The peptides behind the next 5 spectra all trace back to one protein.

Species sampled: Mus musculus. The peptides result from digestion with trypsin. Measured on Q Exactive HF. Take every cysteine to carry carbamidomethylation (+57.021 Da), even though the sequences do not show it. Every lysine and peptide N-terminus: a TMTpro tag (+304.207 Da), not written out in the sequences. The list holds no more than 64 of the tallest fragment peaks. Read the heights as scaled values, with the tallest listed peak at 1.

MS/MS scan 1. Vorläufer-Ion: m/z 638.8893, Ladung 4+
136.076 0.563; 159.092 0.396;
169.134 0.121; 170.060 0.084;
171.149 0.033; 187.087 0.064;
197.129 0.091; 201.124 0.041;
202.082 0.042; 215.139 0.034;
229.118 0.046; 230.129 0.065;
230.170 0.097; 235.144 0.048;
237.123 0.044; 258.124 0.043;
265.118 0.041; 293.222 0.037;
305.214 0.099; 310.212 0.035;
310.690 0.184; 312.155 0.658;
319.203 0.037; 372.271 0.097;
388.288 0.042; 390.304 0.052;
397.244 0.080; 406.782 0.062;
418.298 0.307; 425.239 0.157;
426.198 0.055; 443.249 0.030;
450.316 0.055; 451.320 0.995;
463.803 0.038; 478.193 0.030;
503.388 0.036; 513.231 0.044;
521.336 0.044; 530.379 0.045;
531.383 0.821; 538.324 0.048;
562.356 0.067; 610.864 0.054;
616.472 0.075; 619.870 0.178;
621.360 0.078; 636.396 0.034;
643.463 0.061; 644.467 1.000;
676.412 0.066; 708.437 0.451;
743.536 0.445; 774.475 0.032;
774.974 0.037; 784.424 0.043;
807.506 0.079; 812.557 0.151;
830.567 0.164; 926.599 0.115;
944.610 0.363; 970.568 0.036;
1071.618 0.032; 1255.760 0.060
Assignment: LLIVSNPVDILTYVAWK, probability 0.99
Peak identities: 644.467 (b3), 451.320 (y1), 531.383 (b2), 312.155 (PVD internal), 136.076 (imm(Y)), 708.437 (y3), 743.536 (b4), 159.092 (imm(W)), 944.610 (b6), 418.298 (b1), 310.690 (y2-NH3++), 830.567 (b5), 425.239 (PVDI internal), 812.557 (b5-H2O), 169.134 (PV-CO internal), 926.599 (b6-H2O), 305.214 (whole tag), 197.129 (PV internal), 807.506 (y4), 616.472 (a3), 230.129 (AW-CO internal), 1255.760 (b9), 426.198 (NPVD internal), 390.304 (a1), 538.324 (PVDIL internal), 229.118 (DI internal), 237.123 (TY-CO internal), 258.124 (AW internal), 202.082 (SN internal), 201.124 (DI-CO internal), 265.118 (TY internal), 319.203 (y2++), 970.568 (y5), 503.388 (a2), 215.139 (LT internal), 1071.618 (y6), 443.249 (DILT internal)

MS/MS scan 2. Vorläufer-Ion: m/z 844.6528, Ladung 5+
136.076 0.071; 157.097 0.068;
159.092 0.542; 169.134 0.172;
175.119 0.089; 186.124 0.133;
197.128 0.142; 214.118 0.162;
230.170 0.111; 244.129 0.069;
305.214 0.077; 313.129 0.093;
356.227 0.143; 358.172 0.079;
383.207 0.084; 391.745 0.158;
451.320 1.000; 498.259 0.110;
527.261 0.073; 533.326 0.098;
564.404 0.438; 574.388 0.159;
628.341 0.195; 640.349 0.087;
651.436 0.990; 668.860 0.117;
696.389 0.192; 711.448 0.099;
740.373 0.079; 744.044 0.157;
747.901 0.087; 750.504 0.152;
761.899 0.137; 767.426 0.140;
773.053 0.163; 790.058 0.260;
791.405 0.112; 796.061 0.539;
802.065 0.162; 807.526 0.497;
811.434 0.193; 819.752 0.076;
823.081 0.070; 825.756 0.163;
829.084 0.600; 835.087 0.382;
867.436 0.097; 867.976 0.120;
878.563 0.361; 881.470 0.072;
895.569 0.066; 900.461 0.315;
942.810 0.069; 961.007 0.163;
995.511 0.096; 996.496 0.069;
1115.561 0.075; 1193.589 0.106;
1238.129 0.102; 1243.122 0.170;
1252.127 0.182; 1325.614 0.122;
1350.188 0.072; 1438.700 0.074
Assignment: LGVHALSCHGWVLGEHGDSSVPVWSGVNVAGVSLK, probability 0.99
Peak identities: 451.320 (y1), 651.436 (y3), 159.092 (imm(W)), 807.526 (y5), 564.404 (y2), 835.087 (b21+++), 878.563 (y6), 900.461 (b23+++), 811.434 (b12++), 1252.127 (b21++), 169.134 (VP-CO internal), 1243.122 (b21-H2O++), 773.053 (b19+++), 961.007 (b15++), 214.118 (VN internal), 802.065 (b20+++), 574.388 (b3), 391.745 (b5++), 744.044 (b18+++), 750.504 (y4), 356.227 (b4++), 197.128 (VP internal), 761.899 (b11++), 186.124 (VN-CO internal), 867.976 (b13++), 668.860 (b10++), 1193.589 (b20-H2O++), 711.448 (b4), 867.436 (b22+++), 640.349 (b9++), 383.207 (PVW internal), 358.172 (SGVN internal), 305.214 (whole tag), 1115.561 (b18++), 527.261 (PVWSG internal), 1350.188 (b23++), 244.129 (SGV internal), 157.097 (GV internal), 895.569 (b6)
Probably co-isolated: DLYANNVLSGGTTMYPGIADR (3+, m/z 844.76): 175.119 (y1), 533.326 (b2), 628.341 (y6), 696.389 (b3), 767.426 (b4), 791.405 (y7), 881.470 (b5), 995.511 (b6), 1325.614 (y13), 1438.700 (y14)

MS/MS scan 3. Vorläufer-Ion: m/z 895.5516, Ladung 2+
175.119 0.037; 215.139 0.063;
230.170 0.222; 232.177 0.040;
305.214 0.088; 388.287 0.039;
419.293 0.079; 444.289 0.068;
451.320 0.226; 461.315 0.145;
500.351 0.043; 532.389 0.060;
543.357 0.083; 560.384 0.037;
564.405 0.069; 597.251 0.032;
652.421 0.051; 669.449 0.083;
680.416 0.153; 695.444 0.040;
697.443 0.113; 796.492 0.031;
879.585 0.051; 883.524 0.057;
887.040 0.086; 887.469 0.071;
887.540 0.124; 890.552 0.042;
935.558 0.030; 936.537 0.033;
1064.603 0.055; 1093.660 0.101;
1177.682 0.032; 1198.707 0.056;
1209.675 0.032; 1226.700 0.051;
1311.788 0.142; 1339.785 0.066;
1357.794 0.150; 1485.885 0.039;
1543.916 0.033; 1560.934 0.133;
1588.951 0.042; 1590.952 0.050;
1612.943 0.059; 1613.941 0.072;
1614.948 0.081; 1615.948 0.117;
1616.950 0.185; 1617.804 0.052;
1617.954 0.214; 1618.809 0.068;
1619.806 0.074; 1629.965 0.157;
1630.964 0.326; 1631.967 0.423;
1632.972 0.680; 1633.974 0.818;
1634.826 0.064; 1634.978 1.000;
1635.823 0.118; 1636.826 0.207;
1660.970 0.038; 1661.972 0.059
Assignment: RVHPISTMIK, probability 0.99
Peak identities: 451.320 (y1), 680.416 (b3-NH3), 461.315 (b1), 1311.788 (y9-H2O), 887.540 (parent-NH3++ 13C), 697.443 (b3), 1093.660 (y7), 305.214 (whole tag), 887.040 (parent-NH3++), 543.357 (b2-NH3), 669.449 (a3), 564.405 (y2), 1339.785 (b9), 532.389 (a2), 883.524 (y5), 1198.707 (a8), 1226.700 (b8), 890.552 (b5-NH3), 695.444 (y3), 560.384 (b2), 1209.675 (b8-NH3), 796.492 (y4)

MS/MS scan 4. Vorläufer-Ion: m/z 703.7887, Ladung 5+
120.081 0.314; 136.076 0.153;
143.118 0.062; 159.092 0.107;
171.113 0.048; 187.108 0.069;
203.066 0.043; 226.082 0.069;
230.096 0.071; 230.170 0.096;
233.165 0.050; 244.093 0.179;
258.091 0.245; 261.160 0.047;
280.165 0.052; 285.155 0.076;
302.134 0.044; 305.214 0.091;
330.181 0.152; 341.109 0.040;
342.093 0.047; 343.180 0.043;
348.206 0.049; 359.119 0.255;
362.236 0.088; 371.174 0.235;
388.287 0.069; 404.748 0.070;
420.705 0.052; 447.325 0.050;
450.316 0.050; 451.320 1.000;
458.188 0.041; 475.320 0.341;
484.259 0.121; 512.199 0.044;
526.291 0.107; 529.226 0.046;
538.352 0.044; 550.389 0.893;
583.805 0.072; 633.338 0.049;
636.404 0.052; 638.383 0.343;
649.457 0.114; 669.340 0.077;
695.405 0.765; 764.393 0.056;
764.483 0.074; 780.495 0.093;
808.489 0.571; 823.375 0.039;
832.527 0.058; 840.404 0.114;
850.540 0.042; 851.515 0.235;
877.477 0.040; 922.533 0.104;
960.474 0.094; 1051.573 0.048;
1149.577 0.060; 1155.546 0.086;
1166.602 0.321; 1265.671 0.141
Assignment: GLYGINEDVFLSVPCILGQNGISDVVK, probability 0.99
Peak identities: 451.320 (y1), 550.389 (y2), 695.405 (b4), 808.489 (b5), 638.383 (b3), 475.320 (b2), 1166.602 (b8), 120.081 (imm(F)), 359.119 (NED internal), 258.091 (PC internal), 851.515 (y5), 371.174 (PCI internal), 244.093 (NE internal), 136.076 (imm(Y)), 1265.671 (b9), 484.259 (PCIL internal), 649.457 (y3), 922.533 (b6), 780.495 (a5), 305.214 (whole tag), 362.236 (b1), 669.340 (PCILGQ internal), 285.155 (GIN internal), 764.483 (y4), 230.096 (PC-CO internal), 187.108 (SV internal), 226.082 (NE-H2O internal), 143.118 (GI-CO internal), 1149.577 (b8-NH3), 233.165 (FL-CO internal), 447.325 (a2), 1051.573 (b7), 171.113 (GI internal), 261.160 (FL internal), 302.134 (SDV internal), 203.066 (SD internal), 458.188 (NEDV internal), 341.109 (NED-H2O internal)

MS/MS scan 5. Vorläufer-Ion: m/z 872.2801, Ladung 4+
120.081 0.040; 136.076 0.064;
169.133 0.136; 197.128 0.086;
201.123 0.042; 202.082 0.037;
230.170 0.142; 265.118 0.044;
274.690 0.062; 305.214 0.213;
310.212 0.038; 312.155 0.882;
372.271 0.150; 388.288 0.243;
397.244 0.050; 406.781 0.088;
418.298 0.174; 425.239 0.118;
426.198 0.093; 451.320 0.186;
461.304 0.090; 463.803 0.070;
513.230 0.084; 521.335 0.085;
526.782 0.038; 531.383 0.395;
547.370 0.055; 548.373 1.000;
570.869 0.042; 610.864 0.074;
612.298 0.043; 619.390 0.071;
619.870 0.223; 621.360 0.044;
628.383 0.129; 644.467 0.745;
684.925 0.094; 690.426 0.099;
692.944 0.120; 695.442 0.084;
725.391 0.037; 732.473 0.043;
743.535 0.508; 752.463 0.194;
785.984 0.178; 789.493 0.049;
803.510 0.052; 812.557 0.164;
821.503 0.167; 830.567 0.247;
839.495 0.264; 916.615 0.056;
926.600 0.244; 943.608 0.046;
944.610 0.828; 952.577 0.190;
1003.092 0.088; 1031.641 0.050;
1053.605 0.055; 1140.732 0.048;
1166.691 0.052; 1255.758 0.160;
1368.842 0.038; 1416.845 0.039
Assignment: LLIVSNPVDILTYVAWKISGFPK, probability 0.99
Peak identities: 548.373 (y2), 312.155 (PVD internal), 944.610 (b6), 644.467 (b3), 743.535 (b4), 531.383 (b2), 839.495 (y5), 830.567 (b5), 926.600 (b6-H2O), 305.214 (whole tag), 752.463 (y4), 952.577 (y6), 451.320 (y1), 785.984 (y8++), 418.298 (b1), 821.503 (y9++), 812.557 (b5-H2O), 1255.758 (b9), 169.133 (PV-CO internal), 692.944 (y7++), 425.239 (PVDI internal), 690.426 (AWK internal), 426.198 (NPVD internal), 1003.092 (y12++), 197.128 (PV internal), 695.442 (y3), 619.390 (WK internal), 136.076 (imm(Y)), 274.690 (y2++), 916.615 (a6), 803.510 (AWKI internal), 789.493 (VAWK internal), 1140.732 (b8), 265.118 (TY internal), 732.473 (WKI internal), 201.123 (IS internal), 120.081 (imm(F)), 1368.842 (b10), 202.082 (SN internal)

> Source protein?
L-lactate dehydrogenase A chain (Ldha, P06151).

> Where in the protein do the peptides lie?
LLIVSNPVDILTYVAWK (133-149), LLIVSNPVDILTYVAWKISGFPK (133-155), LGVHALSCHGWVLGEHGDSSVPVWSGVNVAGVSLK (178-212), RVHPISTMIK (269-278), GLYGINEDVFLSVPCILGQNGISDVVK (279-305).

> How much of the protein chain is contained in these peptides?
95 of the 332 residues, or 29%.